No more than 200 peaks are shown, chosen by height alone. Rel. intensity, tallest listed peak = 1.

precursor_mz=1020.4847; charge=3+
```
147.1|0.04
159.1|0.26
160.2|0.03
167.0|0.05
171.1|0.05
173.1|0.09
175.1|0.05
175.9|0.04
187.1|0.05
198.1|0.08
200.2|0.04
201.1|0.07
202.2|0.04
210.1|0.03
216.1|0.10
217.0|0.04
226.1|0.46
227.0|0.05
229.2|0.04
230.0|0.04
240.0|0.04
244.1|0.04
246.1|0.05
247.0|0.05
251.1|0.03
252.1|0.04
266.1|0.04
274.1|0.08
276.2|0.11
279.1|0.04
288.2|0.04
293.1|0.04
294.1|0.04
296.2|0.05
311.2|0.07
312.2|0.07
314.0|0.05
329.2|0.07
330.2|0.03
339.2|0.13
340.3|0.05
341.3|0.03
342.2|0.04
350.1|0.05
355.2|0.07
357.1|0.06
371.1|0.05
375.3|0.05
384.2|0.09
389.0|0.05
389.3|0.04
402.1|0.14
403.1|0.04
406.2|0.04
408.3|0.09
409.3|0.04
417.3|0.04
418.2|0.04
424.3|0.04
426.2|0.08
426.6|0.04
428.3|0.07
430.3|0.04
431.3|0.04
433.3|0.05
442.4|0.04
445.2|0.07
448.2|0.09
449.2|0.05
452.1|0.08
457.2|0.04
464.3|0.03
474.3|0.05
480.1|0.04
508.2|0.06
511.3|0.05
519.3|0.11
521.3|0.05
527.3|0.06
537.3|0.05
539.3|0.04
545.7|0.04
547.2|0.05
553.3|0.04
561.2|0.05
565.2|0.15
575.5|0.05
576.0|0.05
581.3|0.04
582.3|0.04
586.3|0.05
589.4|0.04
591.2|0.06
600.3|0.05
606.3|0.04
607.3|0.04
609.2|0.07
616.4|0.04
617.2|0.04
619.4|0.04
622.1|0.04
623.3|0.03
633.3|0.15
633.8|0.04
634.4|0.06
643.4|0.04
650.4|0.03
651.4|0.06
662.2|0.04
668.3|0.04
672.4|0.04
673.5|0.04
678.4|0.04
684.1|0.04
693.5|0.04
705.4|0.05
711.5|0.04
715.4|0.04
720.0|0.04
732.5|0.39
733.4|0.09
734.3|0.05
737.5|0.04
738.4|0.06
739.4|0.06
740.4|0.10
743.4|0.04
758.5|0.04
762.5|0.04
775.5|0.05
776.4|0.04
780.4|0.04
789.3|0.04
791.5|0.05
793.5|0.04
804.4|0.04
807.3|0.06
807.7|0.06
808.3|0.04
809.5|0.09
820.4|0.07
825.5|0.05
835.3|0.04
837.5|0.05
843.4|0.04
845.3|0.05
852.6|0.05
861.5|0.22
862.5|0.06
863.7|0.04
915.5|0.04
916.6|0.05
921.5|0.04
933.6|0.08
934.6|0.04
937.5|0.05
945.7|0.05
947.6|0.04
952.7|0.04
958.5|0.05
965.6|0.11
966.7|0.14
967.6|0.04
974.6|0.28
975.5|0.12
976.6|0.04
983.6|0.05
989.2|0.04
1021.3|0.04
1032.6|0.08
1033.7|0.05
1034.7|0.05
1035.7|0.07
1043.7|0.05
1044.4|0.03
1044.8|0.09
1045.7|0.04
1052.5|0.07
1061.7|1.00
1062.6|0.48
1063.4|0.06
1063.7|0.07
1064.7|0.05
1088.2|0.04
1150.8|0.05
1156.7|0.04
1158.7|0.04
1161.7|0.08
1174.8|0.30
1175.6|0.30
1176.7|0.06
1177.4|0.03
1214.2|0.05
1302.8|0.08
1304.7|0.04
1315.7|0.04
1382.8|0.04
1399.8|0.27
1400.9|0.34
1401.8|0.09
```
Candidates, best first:
  NTWYLFQVTDGDGYPQISLEVNSQER | 0.99
Theoretical neutral mass: 3058.4308 Da
Intensity explained: 33%
Observed mass: 3058.432 Da
Order not shown by the fragments: N1-T2, Q7-V8, T9-Y14, S23-E25
Interpreted peaks:
* 159.1 = imm W
* 175.1 = y1
* 198.1 = b2-H2O
* 216.1 = b2
* 384.2 = b3-H2O
* 402.1 = b3
* 403.1 = b3+i
* 519.3 = y4
* 565.2 = b4
* 633.3 = y5
* 678.4 = b5
* 732.5 = y6
* 733.4 = y6+i
* 740.4 = b13-H2O^2
* 825.5 = b6
* 861.5 = y7
* 862.5 = y7+i
* 974.6 = y8
* 975.5 = y8+i
* 1052.5 = b8
* 1061.7 = y9
* 1062.6 = y9+i
* 1174.8 = y10
* 1302.8 = y11
* 1399.8 = y12

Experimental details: Protease: trypsin. Fragmentation by HCD. The fragment scans are low resolution (about ±0.5 m/z).